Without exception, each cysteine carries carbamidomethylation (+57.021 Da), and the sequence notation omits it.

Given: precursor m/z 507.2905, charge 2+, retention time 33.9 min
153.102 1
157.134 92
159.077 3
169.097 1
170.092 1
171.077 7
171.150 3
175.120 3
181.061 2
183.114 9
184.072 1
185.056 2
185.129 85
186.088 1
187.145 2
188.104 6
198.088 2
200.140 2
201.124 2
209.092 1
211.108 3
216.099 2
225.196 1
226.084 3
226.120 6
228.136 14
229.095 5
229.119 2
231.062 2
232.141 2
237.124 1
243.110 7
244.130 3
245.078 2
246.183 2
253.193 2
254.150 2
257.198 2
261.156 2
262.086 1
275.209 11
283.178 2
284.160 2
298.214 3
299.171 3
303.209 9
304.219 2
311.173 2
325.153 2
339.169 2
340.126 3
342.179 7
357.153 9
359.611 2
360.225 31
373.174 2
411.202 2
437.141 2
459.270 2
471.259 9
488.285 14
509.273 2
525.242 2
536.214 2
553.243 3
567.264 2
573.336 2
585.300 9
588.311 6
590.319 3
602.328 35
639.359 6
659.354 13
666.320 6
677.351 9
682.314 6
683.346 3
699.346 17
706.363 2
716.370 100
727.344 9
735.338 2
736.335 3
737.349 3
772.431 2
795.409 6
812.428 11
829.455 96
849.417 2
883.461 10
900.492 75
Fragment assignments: y2 at 246.18; y4 at 360.23; y5 at 488.29; y6 at 602.33; y7 at 716.37; y8 at 829.46; y9 at 900.49; b2 at 185.13; b3 at 298.21; y5-NH3 at 471.26; y6-NH3 at 585.30; y7-NH3 at 699.35; y8-NH3 at 812.43; y9-NH3 at 883.46; b5-NH3 at 509.27; a2 at 157.13; internal QG at 186.09; internal LN-CO at 200.14; internal LN at 228.14; internal NN at 229.10; internal NQ at 243.11; internal ALN at 299.17; internal LNN at 342.18; internal NNQ at 357.15
Proposed sequence: IALNNQGGVK (confidence 0.99)
Modified residues: none
Chemical formula: C43H76N14O14
Calculated monoisotopic mass: 1012.5665 Da
Cleavages seen: 7 of 9
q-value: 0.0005
Measured neutral mass: 1012.566 Da
Residues the ladder does not order: V9-K10

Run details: Recorded for this sample: organism: Thalassiosira pseudonana; strain: CCMP1335; material: whole cells; treatment: cobalt added (no zinc); time: log phase; medium: EDTA-buffered trace metal seawater medium. For digestion, trypsin was used. Acquisition was done on Q Exactive.